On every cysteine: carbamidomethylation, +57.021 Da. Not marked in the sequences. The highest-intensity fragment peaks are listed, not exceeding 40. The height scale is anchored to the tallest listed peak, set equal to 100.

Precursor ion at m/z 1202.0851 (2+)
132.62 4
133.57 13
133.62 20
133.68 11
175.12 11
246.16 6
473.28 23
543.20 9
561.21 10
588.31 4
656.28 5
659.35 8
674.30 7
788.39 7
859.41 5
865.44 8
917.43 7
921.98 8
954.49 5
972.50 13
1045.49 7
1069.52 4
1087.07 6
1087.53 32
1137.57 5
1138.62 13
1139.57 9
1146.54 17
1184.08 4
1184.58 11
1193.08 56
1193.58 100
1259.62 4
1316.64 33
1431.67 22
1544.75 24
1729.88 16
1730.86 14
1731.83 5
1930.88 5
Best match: ETSNELGKLDGLTQEEADNIAR - confident, 99%
Mods: none
Calculated monoisotopic mass: 2402.1561 Da
Mass error: -0.2 ppm
Intensity explained: 81%
Bonds covered: 16 of 21
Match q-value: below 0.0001
Source protein: Arginine--tRNA ligase (argS, A0A6N2UXY6)
Location: 427-448
Neutral mass: 2402.156 Da
Order taken from the database: T2-E5, G7-K8, N19-I20
Annotated peaks:
132.62 4 n/a
133.57 13 n/a
133.62 20 n/a
133.68 11 n/a
175.12 11 y1
246.16 6 y2
473.28 23 y4
543.20 9 b5-H2O
561.21 10 b5
588.31 4 y5
656.28 5 b6-H2O
659.35 8 y6
674.30 7 b6
788.39 7 y7
859.41 5 b8
865.44 8 y16++
917.43 7 y8
921.98 8 y17++
954.49 5 b9-H2O
972.50 13 b9
1045.49 7 y9
1069.52 4 b10-H2O
1087.07 6 n/a
1087.53 32 b10
1137.57 5 y21++
1138.62 13 n/a
1139.57 9 n/a
1146.54 17 y10
1184.08 4 n/a
1184.58 11 n/a
1193.08 56 precursor-H2O++
1193.58 100 precursor-NH3++
1259.62 4 y11
1316.64 33 y12
1431.67 22 y13
1544.75 24 y14
1729.88 16 y16
1730.86 14 n/a
1731.83 5 n/a
1930.88 5 b18

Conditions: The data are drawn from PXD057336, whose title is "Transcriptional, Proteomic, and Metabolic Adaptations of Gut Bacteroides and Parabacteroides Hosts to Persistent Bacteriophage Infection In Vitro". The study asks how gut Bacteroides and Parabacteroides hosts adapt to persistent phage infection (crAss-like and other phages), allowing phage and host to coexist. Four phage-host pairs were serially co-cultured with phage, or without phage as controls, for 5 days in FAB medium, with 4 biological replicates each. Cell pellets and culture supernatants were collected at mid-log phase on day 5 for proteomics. Enzyme used for proteolysis: trypsin. Data were collected with HCD fragmentation on Orbitrap Exploris 480.